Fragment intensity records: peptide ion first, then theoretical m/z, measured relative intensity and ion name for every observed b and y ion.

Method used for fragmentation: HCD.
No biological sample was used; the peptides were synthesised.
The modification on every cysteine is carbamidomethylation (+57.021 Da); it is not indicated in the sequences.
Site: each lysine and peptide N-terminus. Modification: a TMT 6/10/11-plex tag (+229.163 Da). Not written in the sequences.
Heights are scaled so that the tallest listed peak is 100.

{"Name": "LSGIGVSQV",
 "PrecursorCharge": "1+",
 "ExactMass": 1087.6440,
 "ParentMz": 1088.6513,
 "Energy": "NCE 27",
 "msms": [[246.145,3.0,"y2"],[333.177,13.0,"y3"],[343.254,57.0,"b1"],[430.286,50.0,"b2"],[487.308,41.0,"b3"],[489.267,4.0,"y5"],[600.392,100.0,"b4"],[602.351,5.0,"y6"],[657.413,52.0,"b5"],[659.372,4.0,"y7"],[746.404,16.0,"y8"],[756.482,87.0,"b6"],[843.514,33.0,"b7"],[971.572,15.0,"b8"]]}

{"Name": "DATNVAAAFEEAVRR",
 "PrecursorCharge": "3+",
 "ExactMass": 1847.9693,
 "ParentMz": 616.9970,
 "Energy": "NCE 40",
 "msms": [[175.119,37.0,"y1"],[251.166,8.0,"y4^2+"],[315.688,10.0,"y5^2+"],[331.220,3.0,"y2"],[345.197,9.0,"b1"],[380.209,4.0,"y6^2+"],[416.234,8.0,"b2"],[453.743,6.0,"y7^2+"],[489.262,8.0,"y8^2+"],[501.326,5.0,"y4"],[517.282,14.0,"b3"],[524.780,5.0,"y9^2+"],[560.299,4.0,"y10^2+"],[609.833,3.0,"y11^2+"],[630.368,8.0,"y5"],[631.325,100.0,"b4"],[666.855,3.0,"y12^2+"],[717.378,6.0,"y13^2+"],[730.393,31.0,"b5"],[752.897,12.0,"y14^2+"],[759.411,5.0,"y6"],[801.430,21.0,"b6"],[837.936,8.0,"b14^2+"],[872.468,14.0,"b7"],[906.479,6.0,"y7"],[943.505,10.0,"b8"],[977.516,5.0,"y8"],[1048.553,7.0,"y9"],[1119.591,4.0,"y10"]]}

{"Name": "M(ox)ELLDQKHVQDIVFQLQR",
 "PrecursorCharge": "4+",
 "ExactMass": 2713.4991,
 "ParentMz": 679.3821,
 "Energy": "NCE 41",
 "msms": [[175.119,62.5,"y1"],[303.178,17.9,"y2"],[377.206,7.1,"b1"],[416.262,26.8,"y3"],[452.274,1.8,"y7^2+"],[490.611,19.6,"b8^3+"],[506.248,32.2,"b2"],[523.634,5.4,"b9^3+"],[544.320,33.9,"y4"],[566.320,7.1,"b10^3+"],[604.662,42.8,"b11^3+"],[619.332,26.8,"b3"],[642.357,5.4,"b12^3+"],[666.883,69.6,"b7^2+"],[675.380,7.1,"b13^3+"],[691.389,100.0,"y5"],[691.881,3.6,"y11^2+"],[732.416,7.1,"b4"],[735.413,14.3,"b8^2+"],[790.457,66.1,"y6"],[847.443,14.3,"b5"],[870.510,3.6,"y12^2+"],[903.541,42.8,"y7"],[906.490,3.6,"b11^2+"],[992.052,1.8,"y14^2+"],[1018.568,35.7,"y8"],[1146.627,41.1,"y9"],[1245.695,10.7,"y10"]]}

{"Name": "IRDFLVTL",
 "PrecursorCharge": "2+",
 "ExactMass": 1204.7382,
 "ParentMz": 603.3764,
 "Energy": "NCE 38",
 "msms": [[132.102,25.0,"y1"],[233.150,90.0,"y2"],[332.218,3.0,"y3"],[343.254,6.0,"b1"],[381.229,44.0,"b4^2+"],[437.771,100.0,"b5^2+"],[487.305,97.0,"b6^2+"],[499.355,5.0,"b2"],[537.829,49.0,"b7^2+"],[614.382,15.0,"b3"],[761.451,13.0,"b4"],[863.499,4.0,"y7"],[874.535,50.0,"b5"],[973.603,27.0,"b6"],[1074.651,3.0,"b7"]]}

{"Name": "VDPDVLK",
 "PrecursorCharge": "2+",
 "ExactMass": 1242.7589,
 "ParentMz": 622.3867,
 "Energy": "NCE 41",
 "msms": [[329.239,27.0,"b1"],[376.276,42.0,"y1"],[444.266,100.0,"b2"],[489.360,24.0,"y2"],[541.318,1.0,"b3"],[588.428,27.0,"y3"],[656.345,39.0,"b4"],[703.455,5.0,"y4"],[755.414,9.0,"b5"],[800.508,44.0,"y5"],[868.498,4.0,"b6"],[915.535,6.0,"y6"]]}

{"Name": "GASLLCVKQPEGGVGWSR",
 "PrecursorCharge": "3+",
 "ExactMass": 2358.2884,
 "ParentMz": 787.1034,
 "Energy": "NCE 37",
 "msms": [[175.119,54.0,"y1"],[262.151,16.0,"y2"],[287.192,23.0,"b1"],[358.229,29.0,"b2"],[445.261,39.0,"b3"],[448.230,6.0,"y3"],[472.733,2.0,"y9^2+"],[505.252,19.0,"y4"],[558.345,59.0,"b4"],[604.320,6.0,"y5"],[644.397,91.0,"b8^2+"],[661.342,8.0,"y6"],[671.429,50.0,"b5"],[708.426,98.0,"b9^2+"],[715.391,18.0,"y11^2+"],[718.363,68.0,"y7"],[756.952,2.0,"b10^2+"],[764.925,12.0,"y12^2+"],[821.474,25.0,"b11^2+"],[831.460,37.0,"b6"],[844.941,15.0,"y13^2+"],[847.406,8.0,"y8"],[849.984,10.0,"b12^2+"],[878.495,22.0,"b13^2+"],[901.483,11.0,"y14^2+"],[928.029,10.0,"b14^2+"],[930.528,15.0,"b7"],[944.458,100.0,"y9"],[956.540,17.0,"b15^2+"],[958.025,5.0,"y15^2+"],[1001.541,7.0,"y16^2+"],[1037.059,5.0,"y17^2+"],[1049.580,4.0,"b16^2+"],[1072.517,23.0,"y10"],[1093.096,16.0,"b17^2+"],[1415.844,2.0,"b9"],[1429.775,6.0,"y11"],[1528.843,2.0,"y12"],[1688.874,2.0,"y13"]]}

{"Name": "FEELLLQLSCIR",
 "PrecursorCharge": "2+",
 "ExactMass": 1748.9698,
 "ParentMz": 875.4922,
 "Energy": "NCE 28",
 "msms": [[175.119,44.4,"y1"],[288.203,9.2,"y2"],[377.239,54.9,"b1"],[448.234,14.8,"y3"],[506.281,60.5,"b2"],[535.266,30.3,"y4"],[635.324,69.0,"b3"],[648.350,26.0,"y5"],[748.408,69.0,"b4"],[776.408,46.5,"y6"],[861.492,100.0,"b5"],[889.492,70.4,"y7"],[974.576,69.7,"b6"],[1002.576,52.8,"y8"],[1102.635,56.3,"b7"],[1115.661,59.1,"y9"],[1215.719,32.4,"b8"],[1244.703,58.4,"y10"],[1302.751,21.1,"b9"],[1373.746,64.1,"y11"],[1462.781,9.2,"b10"],[1575.865,19.7,"b11"]]}

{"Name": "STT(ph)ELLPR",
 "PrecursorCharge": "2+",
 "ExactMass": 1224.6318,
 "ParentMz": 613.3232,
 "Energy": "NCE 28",
 "msms": [[175.119,16.0,"y1"],[272.172,100.0,"y2"],[317.202,7.0,"b1"],[385.256,46.0,"y3"],[418.250,3.0,"b2"],[498.340,31.0,"y4"],[599.264,6.0,"b3"],[627.382,42.0,"y5"],[728.307,8.0,"b4"],[841.391,23.0,"b5"],[954.475,30.0,"b6"]]}

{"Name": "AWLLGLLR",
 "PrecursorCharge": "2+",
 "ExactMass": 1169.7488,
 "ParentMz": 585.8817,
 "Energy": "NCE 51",
 "msms": [[175.119,86.0,"y1"],[288.203,9.0,"y2"],[301.207,90.0,"b1"],[401.287,4.0,"y3"],[458.309,9.0,"y4"],[487.287,100.0,"b2"],[571.393,7.0,"y5"],[600.371,74.0,"b3"],[684.477,6.0,"y6"],[713.455,23.0,"b4"],[770.476,24.0,"b5"],[870.556,3.0,"y7"]]}

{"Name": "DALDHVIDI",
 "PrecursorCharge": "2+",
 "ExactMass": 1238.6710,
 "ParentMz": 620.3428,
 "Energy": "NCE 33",
 "msms": [[247.129,3.0,"y2"],[345.197,1.0,"b1"],[360.213,1.0,"y3"],[391.206,100.0,"b5^2+"],[440.740,45.0,"b6^2+"],[497.282,9.0,"b7^2+"],[529.318,1.0,"b3"],[554.795,27.0,"b8^2+"],[644.345,26.0,"b4"],[781.404,14.0,"b5"],[880.473,3.0,"b6"]]}

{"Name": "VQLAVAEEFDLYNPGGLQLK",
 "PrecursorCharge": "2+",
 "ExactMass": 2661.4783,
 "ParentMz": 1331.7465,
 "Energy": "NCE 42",
 "msms": [[329.239,61.0,"b1"],[376.276,44.0,"y1"],[457.297,100.0,"b2"],[489.360,25.0,"y2"],[570.381,64.0,"b3"],[617.418,19.0,"y3"],[641.418,87.0,"b4"],[730.502,6.0,"y4"],[740.487,40.0,"b5"],[787.524,11.0,"y5"],[811.524,22.0,"b6"],[844.545,5.0,"y6"],[940.567,12.0,"b7"],[941.598,41.0,"y7"],[1055.641,3.0,"y8"],[1069.609,7.0,"b8"],[1331.704,8.0,"b10"]]}

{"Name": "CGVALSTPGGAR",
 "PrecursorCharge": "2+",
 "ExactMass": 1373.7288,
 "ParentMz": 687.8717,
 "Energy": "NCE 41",
 "msms": [[175.119,100.0,"y1"],[246.156,14.7,"y2"],[390.201,7.4,"b1"],[415.230,8.4,"y9^2+"],[447.222,9.5,"b2"],[457.252,8.4,"y5"],[546.291,11.6,"b3"],[558.299,1.1,"y6"],[617.328,16.8,"b4"],[645.331,3.2,"y7"],[730.412,7.4,"b5"],[758.416,3.2,"y8"],[817.444,7.4,"b6"],[829.453,6.3,"y9"],[918.492,3.2,"b7"],[928.521,2.1,"y10"],[985.543,8.4,"y11"]]}

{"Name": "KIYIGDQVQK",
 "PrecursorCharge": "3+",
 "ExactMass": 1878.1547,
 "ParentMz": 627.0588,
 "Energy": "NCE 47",
 "msms": [[294.218,100.0,"b1^2+"],[350.760,77.0,"b2^2+"],[376.276,91.0,"y1"],[432.291,88.0,"b3^2+"],[488.833,15.0,"b4^2+"],[504.334,73.0,"y2"],[574.858,87.0,"b6^2+"],[587.428,65.0,"b1"],[603.403,25.0,"y3"],[638.887,12.0,"b7^2+"],[688.421,2.0,"b8^2+"],[700.512,23.0,"b2"],[731.461,12.0,"y4"],[846.488,3.0,"y5"],[863.576,15.0,"b3"],[903.510,12.0,"y6"],[976.660,4.0,"b4"],[1016.594,2.0,"y7"],[1033.681,1.0,"b5"],[1148.708,16.0,"b6"],[1179.657,3.0,"y8"],[1276.767,2.0,"b7"]]}